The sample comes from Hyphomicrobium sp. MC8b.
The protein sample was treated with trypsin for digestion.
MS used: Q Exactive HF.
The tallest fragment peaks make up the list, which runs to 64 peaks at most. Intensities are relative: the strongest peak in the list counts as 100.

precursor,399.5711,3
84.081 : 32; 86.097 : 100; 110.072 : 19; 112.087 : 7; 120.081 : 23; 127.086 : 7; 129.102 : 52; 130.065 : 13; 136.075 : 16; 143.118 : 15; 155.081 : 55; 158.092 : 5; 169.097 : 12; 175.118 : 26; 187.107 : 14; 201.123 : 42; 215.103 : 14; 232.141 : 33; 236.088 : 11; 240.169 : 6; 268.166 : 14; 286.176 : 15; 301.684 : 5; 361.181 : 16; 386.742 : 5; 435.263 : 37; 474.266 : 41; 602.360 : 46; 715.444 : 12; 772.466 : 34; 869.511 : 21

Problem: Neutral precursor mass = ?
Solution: 1195.691 Da, obtained as 3 × (m/z − 1.00728).

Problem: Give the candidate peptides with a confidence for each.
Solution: VDLPGIKIEGR [99%]

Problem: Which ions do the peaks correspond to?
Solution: 175.118 (y1) | 232.141 (y2) | 361.181 (y3) | 474.266 (y4) | 602.360 (y5) | 301.684 (y5++) | 715.444 (y6) | 772.466 (y7) | 869.511 (y8) | 435.263 (y8++) | 215.103 (b2) | 158.092 (y1-NH3) | 187.107 (a2) | 127.086 (int. PG-CO) | 155.081 (int. PG) | 268.166 (int. LPG) | 84.081 (imm K-NH3) | 86.097 (imm L/I) | 112.087 (imm R-NH3)

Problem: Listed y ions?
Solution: y1, y2, y3, y4, y5, y6, y7 and y8.